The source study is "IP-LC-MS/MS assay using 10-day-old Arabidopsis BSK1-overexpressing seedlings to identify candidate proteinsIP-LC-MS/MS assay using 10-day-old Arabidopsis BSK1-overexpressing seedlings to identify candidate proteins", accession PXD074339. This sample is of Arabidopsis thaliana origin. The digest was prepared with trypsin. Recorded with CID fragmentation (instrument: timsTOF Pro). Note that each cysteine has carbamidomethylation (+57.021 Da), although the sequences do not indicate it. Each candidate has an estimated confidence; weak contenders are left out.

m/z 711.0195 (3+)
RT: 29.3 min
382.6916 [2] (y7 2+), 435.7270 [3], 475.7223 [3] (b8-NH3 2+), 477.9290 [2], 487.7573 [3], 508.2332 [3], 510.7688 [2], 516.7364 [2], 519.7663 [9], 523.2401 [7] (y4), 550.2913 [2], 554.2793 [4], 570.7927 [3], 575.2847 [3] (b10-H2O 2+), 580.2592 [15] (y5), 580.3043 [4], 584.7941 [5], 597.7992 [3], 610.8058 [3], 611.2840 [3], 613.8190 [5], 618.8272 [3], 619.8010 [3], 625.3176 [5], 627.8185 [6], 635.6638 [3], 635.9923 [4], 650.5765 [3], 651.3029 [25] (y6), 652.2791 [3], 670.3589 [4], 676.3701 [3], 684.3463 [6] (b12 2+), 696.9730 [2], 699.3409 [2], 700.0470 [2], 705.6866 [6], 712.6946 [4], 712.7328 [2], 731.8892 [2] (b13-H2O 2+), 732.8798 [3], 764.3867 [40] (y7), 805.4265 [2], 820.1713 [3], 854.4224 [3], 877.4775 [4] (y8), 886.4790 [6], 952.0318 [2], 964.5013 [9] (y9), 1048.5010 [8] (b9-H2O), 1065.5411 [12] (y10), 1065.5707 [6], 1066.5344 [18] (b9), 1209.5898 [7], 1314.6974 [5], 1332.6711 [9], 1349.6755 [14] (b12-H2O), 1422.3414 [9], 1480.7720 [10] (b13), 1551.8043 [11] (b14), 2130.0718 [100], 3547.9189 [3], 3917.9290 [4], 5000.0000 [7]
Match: EVMHNKNNVTSIIAGCTSR
How sure: probable, 90%
Chemical formula: C86H147N29O30S2; Error: +2.7 ppm; Matched intensity: 40%; Precursor neutral mass: 2130.037 Da; Stretches of unproven order: E1-V9, C16-R19